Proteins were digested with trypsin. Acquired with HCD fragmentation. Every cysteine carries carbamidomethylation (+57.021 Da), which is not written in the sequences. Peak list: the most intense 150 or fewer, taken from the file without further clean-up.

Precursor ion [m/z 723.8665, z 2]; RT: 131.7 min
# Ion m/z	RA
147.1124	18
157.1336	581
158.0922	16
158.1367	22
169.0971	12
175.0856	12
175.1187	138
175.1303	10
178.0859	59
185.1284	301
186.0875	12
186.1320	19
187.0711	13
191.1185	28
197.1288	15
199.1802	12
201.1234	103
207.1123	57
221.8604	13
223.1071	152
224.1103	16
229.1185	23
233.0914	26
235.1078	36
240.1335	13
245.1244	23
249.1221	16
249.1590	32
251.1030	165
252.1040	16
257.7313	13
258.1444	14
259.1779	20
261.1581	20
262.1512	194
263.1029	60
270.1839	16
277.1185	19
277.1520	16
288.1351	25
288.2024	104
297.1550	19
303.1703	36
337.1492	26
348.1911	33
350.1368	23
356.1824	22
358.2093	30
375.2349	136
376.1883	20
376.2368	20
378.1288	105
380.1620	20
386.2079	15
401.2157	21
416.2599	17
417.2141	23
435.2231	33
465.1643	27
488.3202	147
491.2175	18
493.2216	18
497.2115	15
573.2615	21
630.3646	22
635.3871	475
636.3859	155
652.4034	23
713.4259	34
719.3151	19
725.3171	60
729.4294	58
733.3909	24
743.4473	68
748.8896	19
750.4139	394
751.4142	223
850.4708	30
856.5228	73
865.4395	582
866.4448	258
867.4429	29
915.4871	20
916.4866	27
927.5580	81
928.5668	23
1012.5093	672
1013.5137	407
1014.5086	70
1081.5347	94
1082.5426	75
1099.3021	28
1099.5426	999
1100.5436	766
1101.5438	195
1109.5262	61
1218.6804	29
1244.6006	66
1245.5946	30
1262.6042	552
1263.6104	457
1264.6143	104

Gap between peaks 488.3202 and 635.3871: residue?
Observed 147.0669, residue mass 147.0684, matched to phenylalanine (F).

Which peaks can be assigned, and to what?
* 175.1187 = y1
* 262.1512 = y2
* 375.2349 = y3
* 488.3202 = y4
* 635.3871 = y5
* 750.4139 = y6
* 865.4395 = y7
* 1012.5093 = y8
* 1099.5426 = y9
* 1262.6042 = y10
* 185.1284 = b2
* 348.1911 = b3
* 435.2231 = b4
* 158.0922 = y1-NH3
* 245.1244 = y2-NH3
* 358.2093 = y3-NH3
* 733.3909 = y6-NH3
* 1081.5347 = y9-H2O
* 1244.6006 = y10-H2O
* 417.2141 = b4-H2O
* 157.1336 = a2
* 201.1234 = int IS
* 207.1123 = int SF-CO
* 223.1071 = int YS-CO
* 233.0914 = int YS-H2O
* 235.1078 = int SF
* 249.1590 = int LY-CO
* 251.1030 = int YS
* 261.1581 = int FL
* 263.1029 = int FD
* 277.1520 = int LY
* 350.1368 = int SFD
* 376.1883 = int DFL
* 378.1288 = int FDD
* 465.1643 = int SFDD
* 158.1367 = a2 iso1
* 186.1320 = b2 iso1
* 224.1103 = int YS-CO iso1
* 252.1040 = int YS iso1
* 376.2368 = y3 iso1
* 636.3859 = y5 iso1
* 751.4142 = y6 iso1
* 866.4448 = y7 iso1
* 867.4429 = y7 iso2
* 1013.5137 = y8 iso1
* 1014.5086 = y8 iso2
* 1082.5426 = y9-H2O iso1
* 1100.5436 = y9 iso1
* 1101.5438 = y9 iso2
* 1245.5946 = y10-H2O iso1
* 1263.6104 = y10 iso1
* 1264.6143 = y10 iso2

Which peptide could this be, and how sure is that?
ALYSFDDFLISR [near certain, 99%]